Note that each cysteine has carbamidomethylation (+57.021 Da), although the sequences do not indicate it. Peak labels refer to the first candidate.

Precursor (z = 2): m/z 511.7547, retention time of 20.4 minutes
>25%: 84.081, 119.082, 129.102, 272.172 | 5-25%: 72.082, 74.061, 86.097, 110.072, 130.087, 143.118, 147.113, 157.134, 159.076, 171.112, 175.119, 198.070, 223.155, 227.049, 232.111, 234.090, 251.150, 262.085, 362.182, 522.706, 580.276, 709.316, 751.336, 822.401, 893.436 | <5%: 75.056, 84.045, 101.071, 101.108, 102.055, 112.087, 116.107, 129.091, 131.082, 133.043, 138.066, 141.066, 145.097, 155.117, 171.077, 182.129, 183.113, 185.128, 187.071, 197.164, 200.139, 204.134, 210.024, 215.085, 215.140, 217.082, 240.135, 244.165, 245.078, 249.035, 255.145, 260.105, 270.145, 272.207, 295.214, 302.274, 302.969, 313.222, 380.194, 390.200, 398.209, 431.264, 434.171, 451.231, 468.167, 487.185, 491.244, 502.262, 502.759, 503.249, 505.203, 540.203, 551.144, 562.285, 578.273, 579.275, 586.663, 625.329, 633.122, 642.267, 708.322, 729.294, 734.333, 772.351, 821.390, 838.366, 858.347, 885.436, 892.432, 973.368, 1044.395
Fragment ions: {"84.05": "Imm-E-18", "86.10": "Imm-L/I", "102.06": "Imm-E", "110.07": "Imm-H", "112.09": "Imm-R-17", "175.12": "y(1)", "223.16": "a(2)", "251.15": "b(2)", "255.15": "y(2)-17", "272.17": "y(2)", "362.18": "b(3)-18", "380.19": "b(3)", "451.23": "b(4)", "751.34": "b(7)", "772.35": "y(7)", "885.44": "y(8)"}
Putative peptide: HLEANADPR
Estimated confidence: firm
Modifications: none
Elemental formula: C42H67N15O15
Precursor error: +0.7 ppm
Intensity explained: 34%
Bond coverage: 6 of 8
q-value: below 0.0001
Protein match: Rab11D, RAB family GTPase (Rab11D, D8LCK0)
Position in protein: 103-111
Taxon: Ectocarpus siliculosus

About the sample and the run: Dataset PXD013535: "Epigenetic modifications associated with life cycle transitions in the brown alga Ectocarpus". Sample source (organism): Ectocarpus siliculosus. Protease for the digest: trypsin. Fragmentation was carried out by HCD, with Q Exactive HF-X as the instrument.